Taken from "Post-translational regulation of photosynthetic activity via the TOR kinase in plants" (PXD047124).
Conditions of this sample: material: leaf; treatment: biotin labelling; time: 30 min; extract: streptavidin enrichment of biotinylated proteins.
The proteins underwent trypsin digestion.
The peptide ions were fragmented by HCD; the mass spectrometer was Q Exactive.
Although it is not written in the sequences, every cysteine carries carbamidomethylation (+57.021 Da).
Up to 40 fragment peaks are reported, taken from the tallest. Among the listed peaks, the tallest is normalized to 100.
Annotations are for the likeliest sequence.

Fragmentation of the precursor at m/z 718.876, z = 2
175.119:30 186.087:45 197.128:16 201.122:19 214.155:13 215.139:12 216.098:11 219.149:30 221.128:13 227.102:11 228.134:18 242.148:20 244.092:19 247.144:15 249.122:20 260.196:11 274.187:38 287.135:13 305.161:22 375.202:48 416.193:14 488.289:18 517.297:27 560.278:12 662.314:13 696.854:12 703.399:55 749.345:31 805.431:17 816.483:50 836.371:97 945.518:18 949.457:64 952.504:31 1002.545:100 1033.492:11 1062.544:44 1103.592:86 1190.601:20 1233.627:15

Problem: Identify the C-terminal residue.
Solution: The residue is arginine (R).

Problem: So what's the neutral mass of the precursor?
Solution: Mass (neutral) 1435.737 Da, computed as (m/z − 1.00728) × 2.

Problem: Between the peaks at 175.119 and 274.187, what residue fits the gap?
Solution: That is a gap of 99.068, so it matches valine (V) (residue mass 99.068).

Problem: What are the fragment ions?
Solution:
* 175.119 = y1 +R
* 274.187 = y2 +V
* 662.314 = y6
* 749.345 = y7 +S
* 836.371 = y8 +S
* 949.457 = y9 +L
* 1062.544 = y10 +L
* 1190.601 = y11 +Q
* 247.144 = b2 +FV
* 375.202 = b3 +Q
* 488.289 = b4 +L
* 219.149 = a2

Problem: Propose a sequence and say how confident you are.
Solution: FVQLLSSASDDVR
Conf.: confident

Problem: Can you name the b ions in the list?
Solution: b2, b3 and b4.

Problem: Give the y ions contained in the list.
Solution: y1, y2, y6, y7, y8, y9, y10 and y11.

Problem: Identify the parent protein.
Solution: Importin subunit alpha (LOC104242812, A0A1U7YBN6, Nicotiana sylvestris), residues 163 to 175 (not unique: other genes encoding it, 1).

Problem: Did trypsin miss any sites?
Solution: The peptide contains none.